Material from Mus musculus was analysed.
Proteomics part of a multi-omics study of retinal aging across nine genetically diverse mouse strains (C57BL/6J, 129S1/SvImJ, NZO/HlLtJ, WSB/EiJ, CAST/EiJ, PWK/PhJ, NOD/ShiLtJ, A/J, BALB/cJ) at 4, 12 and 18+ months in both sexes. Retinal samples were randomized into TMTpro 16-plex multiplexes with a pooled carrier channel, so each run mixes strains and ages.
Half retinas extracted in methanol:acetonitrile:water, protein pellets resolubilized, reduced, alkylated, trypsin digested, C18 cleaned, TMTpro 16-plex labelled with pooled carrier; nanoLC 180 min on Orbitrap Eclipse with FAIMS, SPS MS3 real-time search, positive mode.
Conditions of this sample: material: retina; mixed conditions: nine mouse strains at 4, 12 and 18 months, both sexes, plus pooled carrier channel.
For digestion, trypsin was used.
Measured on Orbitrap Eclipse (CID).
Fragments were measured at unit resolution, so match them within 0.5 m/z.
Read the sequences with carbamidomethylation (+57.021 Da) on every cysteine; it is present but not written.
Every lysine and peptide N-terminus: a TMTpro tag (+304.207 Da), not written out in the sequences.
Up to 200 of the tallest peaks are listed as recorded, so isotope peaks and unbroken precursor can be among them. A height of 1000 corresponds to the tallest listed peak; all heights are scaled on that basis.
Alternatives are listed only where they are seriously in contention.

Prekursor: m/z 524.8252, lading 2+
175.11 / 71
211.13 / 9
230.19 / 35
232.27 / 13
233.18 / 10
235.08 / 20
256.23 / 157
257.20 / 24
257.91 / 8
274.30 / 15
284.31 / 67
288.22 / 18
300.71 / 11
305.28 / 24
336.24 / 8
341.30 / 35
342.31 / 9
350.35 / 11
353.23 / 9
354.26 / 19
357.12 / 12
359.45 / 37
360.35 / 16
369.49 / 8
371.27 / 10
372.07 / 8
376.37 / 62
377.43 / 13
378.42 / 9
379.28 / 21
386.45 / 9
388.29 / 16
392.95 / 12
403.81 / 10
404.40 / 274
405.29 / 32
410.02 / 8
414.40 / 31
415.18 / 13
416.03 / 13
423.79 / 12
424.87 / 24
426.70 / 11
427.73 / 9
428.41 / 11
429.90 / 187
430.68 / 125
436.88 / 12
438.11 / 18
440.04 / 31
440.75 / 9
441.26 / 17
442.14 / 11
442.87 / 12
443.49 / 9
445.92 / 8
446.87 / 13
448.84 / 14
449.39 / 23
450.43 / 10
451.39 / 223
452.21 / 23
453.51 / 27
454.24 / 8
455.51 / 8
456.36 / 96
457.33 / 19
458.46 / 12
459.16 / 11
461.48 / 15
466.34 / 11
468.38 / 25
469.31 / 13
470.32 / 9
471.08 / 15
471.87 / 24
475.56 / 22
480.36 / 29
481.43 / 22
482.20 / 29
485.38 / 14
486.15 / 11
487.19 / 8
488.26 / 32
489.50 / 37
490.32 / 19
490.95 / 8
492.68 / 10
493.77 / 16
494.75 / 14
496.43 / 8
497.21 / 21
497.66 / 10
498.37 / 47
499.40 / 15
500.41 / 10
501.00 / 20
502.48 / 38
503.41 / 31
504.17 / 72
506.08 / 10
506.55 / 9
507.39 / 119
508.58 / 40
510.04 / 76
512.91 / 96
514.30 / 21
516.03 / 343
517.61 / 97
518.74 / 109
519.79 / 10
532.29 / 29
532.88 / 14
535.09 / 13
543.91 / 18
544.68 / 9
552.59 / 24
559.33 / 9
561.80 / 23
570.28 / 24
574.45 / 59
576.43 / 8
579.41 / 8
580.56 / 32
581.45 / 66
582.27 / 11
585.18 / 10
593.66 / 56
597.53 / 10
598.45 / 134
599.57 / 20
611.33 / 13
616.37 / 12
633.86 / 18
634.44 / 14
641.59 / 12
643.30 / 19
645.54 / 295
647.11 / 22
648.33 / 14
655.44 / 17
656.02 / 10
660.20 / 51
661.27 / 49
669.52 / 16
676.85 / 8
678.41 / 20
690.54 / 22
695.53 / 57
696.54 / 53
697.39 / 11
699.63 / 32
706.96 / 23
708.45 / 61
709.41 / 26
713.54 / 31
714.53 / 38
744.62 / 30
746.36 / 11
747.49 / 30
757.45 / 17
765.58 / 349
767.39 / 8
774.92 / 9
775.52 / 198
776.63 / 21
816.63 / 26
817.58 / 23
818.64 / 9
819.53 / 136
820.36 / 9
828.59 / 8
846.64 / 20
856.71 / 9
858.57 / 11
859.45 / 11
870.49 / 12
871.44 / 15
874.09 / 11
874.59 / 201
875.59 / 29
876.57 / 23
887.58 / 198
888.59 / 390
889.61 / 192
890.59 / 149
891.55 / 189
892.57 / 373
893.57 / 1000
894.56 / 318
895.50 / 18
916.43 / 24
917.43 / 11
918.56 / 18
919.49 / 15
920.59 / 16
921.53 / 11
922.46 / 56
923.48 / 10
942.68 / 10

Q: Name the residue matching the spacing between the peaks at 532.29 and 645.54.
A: The residue matching the gap of 113.25 is leucine or isoleucine (L/I), residue mass 113.08.

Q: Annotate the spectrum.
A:
y5+ 532.29
y6+ 645.54
b1+ 404.40
b2+ 517.61
b3+ 574.45
b5+ 775.52
b6+ 874.59
y2-H2O+ 256.23
a1+ 376.37
a2+ 489.50
parent-H2O++ 516.03
b1+ M+1 405.29
b5+ M+1 776.63
b6+ M+1 875.59

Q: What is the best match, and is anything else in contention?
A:
  VLGSNVR (highly likely)

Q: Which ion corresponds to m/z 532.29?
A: The ion y5+ gives the peak at m/z 532.29; it corresponds to the last 5 residues (GSNVR), charge 1+.

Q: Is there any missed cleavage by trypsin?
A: The peptide contains none.

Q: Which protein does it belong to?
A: Guanylate cyclase soluble subunit beta-1 (Gucy1b1, O54865), residues 89 to 95.

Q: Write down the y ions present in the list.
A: y5 and y6.